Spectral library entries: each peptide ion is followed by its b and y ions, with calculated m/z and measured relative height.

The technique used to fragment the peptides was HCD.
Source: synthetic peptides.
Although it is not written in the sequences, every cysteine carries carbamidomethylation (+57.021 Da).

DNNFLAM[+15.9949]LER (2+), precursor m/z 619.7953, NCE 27
[635.318, 100%] "y5"
[748.402, 81%] "y6"
[230.077, 46%] "b2"
[344.120, 35%] "b3"
[895.471, 28%] "y7"
[491.188, 27%] "b4"
[564.281, 25%] "y4"
[417.246, 13%] "y3"
[175.119, 12%] "y1"
[1009.514, 12%] "y8"
[304.162, 11%] "y2"
[505.260, 4%] "y8²⁺"
[604.273, 4%] "b5"
[374.705, 2%] "y6²⁺"
[448.239, 2%] "y7²⁺"
[675.310, 1%] "b6"

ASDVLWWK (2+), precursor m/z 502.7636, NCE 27
[846.451, 100%] "y6"
[632.355, 80%] "y4"
[519.271, 51%] "y3"
[159.076, 48%] "b2"
[333.192, 42%] "y2"
[731.424, 41%] "y5"
[274.103, 39%] "b3"
[933.483, 36%] "y7"
[373.172, 24%] "b4"
[147.113, 16%] "y1"
[486.256, 10%] "b5"
[467.245, 4%] "y7²⁺"
[672.335, 4%] "b6"
[366.216, 2%] "y5²⁺"

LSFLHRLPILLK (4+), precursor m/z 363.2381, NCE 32
[147.113, 100%] "y1"
[260.197, 63%] "y2"
[551.877, 55%] "y9²⁺"
[495.335, 53%] "y8²⁺"
[377.722, 50%] "b6²⁺"
[482.790, 39%] "b8²⁺"
[373.281, 32%] "y3"
[754.436, 24%] "b6"
[964.573, 15%] "b8"
[583.418, 14%] "y5"
[434.264, 12%] "b7²⁺"
[539.332, 11%] "b9²⁺"
[426.805, 8%] "y7²⁺"
[1077.657, 8%] "b9"
[486.365, 7%] "y4"
[625.411, 7%] "y10²⁺"
[201.123, 6%] "b2"
[368.253, 6%] "y9³⁺"
[330.559, 5%] "y8³⁺"
[417.276, 5%] "y10³⁺"
[446.287, 5%] "y11³⁺"
[852.603, 5%] "y7"
[252.150, 4%] "b6³⁺"
[292.213, 4%] "y5²⁺"
[348.192, 4%] "b3"
[696.502, 4%] "y6"
[867.520, 3%] "b7"
[289.845, 2%] "b7³⁺"
[598.335, 2%] "b5"
[989.662, 1%] "y8"

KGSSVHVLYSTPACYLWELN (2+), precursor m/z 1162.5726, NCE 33
[695.383, 100%] "b7"
[808.468, 83%] "b8"
[744.369, 80%] "b14²⁺"
[971.531, 74%] "b9"
[1159.611, 72%] "b11"
[825.901, 64%] "b15²⁺"
[882.443, 58%] "b16²⁺"
[246.145, 52%] "y2"
[596.315, 49%] "b6"
[133.061, 44%] "y1"
[664.354, 40%] "b13²⁺"
[1058.563, 27%] "b10"
[975.483, 20%] "b17²⁺"
[1327.700, 17%] "b13"
[459.256, 16%] "b5"
[561.267, 15%] "y4"
[1040.004, 15%] "b18²⁺"
[186.124, 13%] "b2"
[580.309, 11%] "b11²⁺"
[837.414, 9%] "y6"
[375.187, 8%] "y3"
[628.835, 7%] "b12²⁺"
[1165.535, 7%] "y9"
[529.785, 5%] "b10²⁺"
[273.156, 4%] "b3"

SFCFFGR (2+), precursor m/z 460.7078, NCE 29
[686.308, 100%] "y5"
[526.277, 47%] "y4"
[379.209, 25%] "y3"
[235.108, 10%] "b2"
[232.140, 9%] "y2"
[175.119, 8%] "y1"
[343.658, 7%] "y5²⁺"
[395.138, 4%] "b3"
[833.376, 1%] "y6"

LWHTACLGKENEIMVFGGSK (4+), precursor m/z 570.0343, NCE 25
[720.340, 100%] "b12²⁺"
[725.365, 70%] "y7"
[495.256, 49%] "y5"
[594.325, 45%] "y6"
[776.882, 38%] "b13²⁺"
[348.188, 17%] "y4"
[842.403, 17%] "b14²⁺"
[480.563, 12%] "b12³⁺"
[363.186, 7%] "y7²⁺"
[248.132, 5%] "y5²⁺"
[297.666, 5%] "y6²⁺"
[655.819, 5%] "b11²⁺"
[882.429, 5%] "b7"
[698.350, 4%] "y13²⁺"
[891.937, 4%] "b15²⁺"
[147.113, 3%] "y1"
[291.166, 3%] "y3"
[437.230, 3%] "b3"
[503.597, 3%] "y14³⁺"
[609.314, 3%] "b5"
[754.893, 3%] "y14²⁺"
[769.345, 3%] "b6"
[838.449, 3%] "y8"
[234.145, 2%] "y2"
[300.171, 2%] "b2"
[385.176, 2%] "b6²⁺"
[518.257, 2%] "b13³⁺"
[659.989, 2%] "y18³⁺"
[722.015, 2%] "y19³⁺"
[939.451, 2%] "b8"
[538.277, 1%] "b4"
[834.908, 1%] "y15²⁺"

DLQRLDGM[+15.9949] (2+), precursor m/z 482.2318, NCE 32
[166.053, 100%] "y1"
[735.345, 71%] "y6"
[513.278, 53%] "b4"
[741.389, 50%] "b6"
[223.075, 40%] "y2"
[607.287, 32%] "y5"
[798.410, 32%] "b7"
[626.362, 20%] "b5"
[229.118, 19%] "b2"
[848.429, 19%] "y7"
[338.102, 7%] "y3"
[371.198, 5%] "b6²⁺"
[399.709, 5%] "b7²⁺"
[313.685, 4%] "b5²⁺"
[357.177, 3%] "b3"
[424.718, 3%] "y7²⁺"
[451.186, 3%] "y4"

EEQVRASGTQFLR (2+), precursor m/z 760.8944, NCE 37
[175.119, 100%] "y1"
[879.468, 60%] "y8"
[808.431, 42%] "y7"
[631.852, 37%] "y11²⁺"
[1086.517, 31%] "b10"
[696.373, 30%] "y12²⁺"
[387.151, 26%] "b3"
[721.399, 19%] "y6"
[1233.586, 19%] "b11"
[958.459, 16%] "b9"
[259.092, 15%] "b2"
[642.321, 15%] "b5"
[288.203, 9%] "y2"
[1346.670, 9%] "b12"
[435.271, 8%] "y3"
[567.823, 8%] "y10²⁺"
[664.378, 8%] "y5"
[563.330, 7%] "y4"
[486.219, 5%] "b4"
[518.288, 5%] "y9²⁺"
[800.390, 5%] "b7"
[857.411, 5%] "b8"
[713.358, 4%] "b6"
[479.733, 3%] "b9²⁺"
[543.762, 3%] "b10²⁺"
[617.297, 3%] "b11²⁺"

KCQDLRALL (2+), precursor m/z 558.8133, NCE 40
[585.408, 100%] "y5"
[988.524, 99%] "y8"
[828.494, 46%] "y7"
[700.435, 26%] "y6"
[472.324, 25%] "y4"
[289.133, 13%] "b2"
[401.205, 8%] "b6²⁺"
[132.102, 7%] "y1"
[532.218, 7%] "b4"
[645.302, 4%] "b5"
[245.186, 3%] "y2"
[436.724, 3%] "b7²⁺"
[417.191, 2%] "b3"
[493.266, 2%] "b8²⁺"

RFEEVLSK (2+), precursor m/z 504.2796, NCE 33
[661.330, 100%] "b5"
[562.262, 82%] "b4"
[234.145, 75%] "y2"
[774.414, 63%] "b6"
[147.113, 47%] "y1"
[861.446, 24%] "b7"
[433.219, 12%] "b3"
[347.229, 11%] "y3"
[446.297, 5%] "y4"
[431.227, 3%] "b7²⁺"
[304.177, 2%] "b2"
[575.340, 2%] "y5"
[851.451, 2%] "y7"
[331.169, 1%] "b5²⁺"

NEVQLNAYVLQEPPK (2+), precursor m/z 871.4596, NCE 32
[341.218, 100%] "y3"
[244.093, 73%] "b2"
[343.161, 46%] "b3"
[1158.615, 33%] "y10"
[1271.699, 23%] "y11"
[711.404, 19%] "y6"
[973.535, 19%] "y8"
[1044.572, 16%] "y9"
[244.166, 15%] "y2"
[1399.758, 15%] "y12"
[810.472, 14%] "y7"
[470.261, 12%] "y4"
[471.220, 10%] "b4"
[598.320, 9%] "y5"
[584.304, 6%] "b5"
[769.384, 4%] "b7"
[1498.826, 4%] "y13"
[147.113, 2%] "y1"
[1272.658, 2%] "b11"
[932.447, 1%] "b8"